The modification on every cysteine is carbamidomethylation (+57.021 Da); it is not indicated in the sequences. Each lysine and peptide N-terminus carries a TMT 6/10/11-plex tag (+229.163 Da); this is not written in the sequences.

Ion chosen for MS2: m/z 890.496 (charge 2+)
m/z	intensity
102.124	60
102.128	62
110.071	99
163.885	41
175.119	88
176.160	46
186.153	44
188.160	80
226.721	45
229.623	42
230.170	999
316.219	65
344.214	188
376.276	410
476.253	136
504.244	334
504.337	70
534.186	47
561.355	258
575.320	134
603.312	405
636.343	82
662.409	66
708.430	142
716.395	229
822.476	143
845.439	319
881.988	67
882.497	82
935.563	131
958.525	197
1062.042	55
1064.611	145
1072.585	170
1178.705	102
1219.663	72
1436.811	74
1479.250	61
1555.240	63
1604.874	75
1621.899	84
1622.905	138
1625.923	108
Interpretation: NCVIELNFGQK (prob. 99%)
Elemental formula: C73[13C]8H132N18[15N]2O22S | Calculated monoisotopic mass: 1778.9755 Da | Intensity explained: 74% | Bonds covered: 10 of 10 | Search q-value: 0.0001 | From protein: Heterogeneous nuclear ribonucleoprotein U-like protein 2 (Hnrnpul2, A6HZV0) | Position in protein: 418-428 | Order not shown by the fragments: none
Annotated peaks: {"whole tag": 230.170, "a1": 316.219, "b1": 344.214, "y1": 376.276, "a2": 476.253, "b2": 504.244, "y2": 504.337, "y3": 561.355, "a3": 575.320, "b3": 603.312, "y4": 708.430, "b4": 716.395, "y5": 822.476, "b5": 845.439, "precursor-NH3++": 881.988, "precursor-NH3++ M+1": 882.497, "y6": 935.563, "b6": 958.525, "y7": 1064.611, "b7": 1072.585}

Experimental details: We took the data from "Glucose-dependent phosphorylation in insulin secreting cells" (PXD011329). The origin of the sample is Rattus norvegicus. Conditions of this sample: strain: INS-1E; material: cell lysate; medium: Krebs-Ringer bicarbonate HEPES buffer; multiplexed conditions: high glucose 16.7 mM and low glucose 2.5 mM at 5, 30 and 60 min. The digestion used trypsin. Instrument used: LTQ Orbitrap Elite.